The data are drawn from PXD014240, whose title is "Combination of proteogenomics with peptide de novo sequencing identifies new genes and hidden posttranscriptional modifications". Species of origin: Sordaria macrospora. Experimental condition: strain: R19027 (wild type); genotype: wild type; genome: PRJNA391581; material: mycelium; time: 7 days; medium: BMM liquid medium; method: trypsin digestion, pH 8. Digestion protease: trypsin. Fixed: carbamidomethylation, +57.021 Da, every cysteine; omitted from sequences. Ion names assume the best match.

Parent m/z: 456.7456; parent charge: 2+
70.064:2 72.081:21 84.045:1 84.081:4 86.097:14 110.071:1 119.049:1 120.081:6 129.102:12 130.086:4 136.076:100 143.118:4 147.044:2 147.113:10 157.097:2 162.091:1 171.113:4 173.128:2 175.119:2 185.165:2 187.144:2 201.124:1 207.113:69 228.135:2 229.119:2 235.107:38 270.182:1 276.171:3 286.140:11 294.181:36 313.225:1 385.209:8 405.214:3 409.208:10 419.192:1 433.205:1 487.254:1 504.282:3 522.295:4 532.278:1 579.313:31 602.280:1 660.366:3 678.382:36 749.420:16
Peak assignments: {"Imm-Y": 136.076, "a2": 207.113, "b2": 235.107, "y6": 678.382, "y2": 294.181, "y5": 579.313, "Imm-V": 72.081, "y7": 749.420, "Imm-L/I": 86.097, "y1-H2O": 129.102, "internal GLD": 286.140, "y1": 147.113, "y3": 409.208, "internal VGLD": 385.209, "Imm-F": 120.081, "internal AV-CO": 143.118, "Imm-K-NH3": 84.081, "internal AV": 171.113, "y4": 522.295, "y1-NH3": 130.086, "b5": 504.282, "y2-H2O": 276.171, "y6-H2O": 660.366, "internal AVG": 228.135, "internal VG": 157.097, "internal LD": 229.119, "internal VGL": 270.182, "internal LD-CO": 201.124, "internal GLDF": 433.205}
Peptide call: YAVGLDFK, 0.99
Modifications: none | Molecular formula: C44H65N9O12 | Precursor mass error: +1.5 ppm | Share of listed intensity explained: 95% | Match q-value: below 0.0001 | Species: Sordaria macrospora | Residues whose order the peaks leave open: none